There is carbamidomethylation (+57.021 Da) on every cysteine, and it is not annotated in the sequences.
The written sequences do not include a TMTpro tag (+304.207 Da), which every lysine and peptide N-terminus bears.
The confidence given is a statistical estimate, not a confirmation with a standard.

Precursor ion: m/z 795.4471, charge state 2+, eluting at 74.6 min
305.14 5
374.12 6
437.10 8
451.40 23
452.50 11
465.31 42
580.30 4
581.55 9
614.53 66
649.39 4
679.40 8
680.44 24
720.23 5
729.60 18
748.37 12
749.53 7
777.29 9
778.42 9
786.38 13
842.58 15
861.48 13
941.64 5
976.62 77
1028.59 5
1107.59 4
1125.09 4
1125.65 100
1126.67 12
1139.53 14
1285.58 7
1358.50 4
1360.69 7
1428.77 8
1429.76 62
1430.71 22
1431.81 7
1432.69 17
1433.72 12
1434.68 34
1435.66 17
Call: CPSVLDYK
Confidence: 99%
Lower-ranked matches: nothing close
Modifications: only the fixed ones
Chemical formula: C59[13C]14H118N12[15N]4O20S
Theoretical neutral mass: 1588.8780 Da
Error: +1.0 ppm
Share of listed intensity explained: 60%
Cleavages seen: 7 of 7
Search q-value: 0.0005
Specificity: one end was not made by the enzyme
Residues whose order the peaks leave open: none
Annotation: a1 (437.10), y1 (451.40), b1 (465.31), y2 (614.53), b3 (649.39), y3 (729.60), b4 (748.37), b4 isotope (749.53), parent-H2O++ (786.38), y4 (842.58), b5 (861.48), y5 (941.64), b6 (976.62), y6 (1028.59), y7-H2O (1107.59), y7 (1125.65), y7 isotope (1126.67), b7 (1139.53)

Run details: The material is from Mus musculus. Sample conditions: material: retina; mixed conditions: nine mouse strains at 4, 12 and 18 months, both sexes, plus pooled carrier channel. The peptides come from proteins digested with trypsin. Instrument used: Orbitrap Eclipse. Fragmentation used: CID. Expect fragment mass errors of up to 0.5 m/z.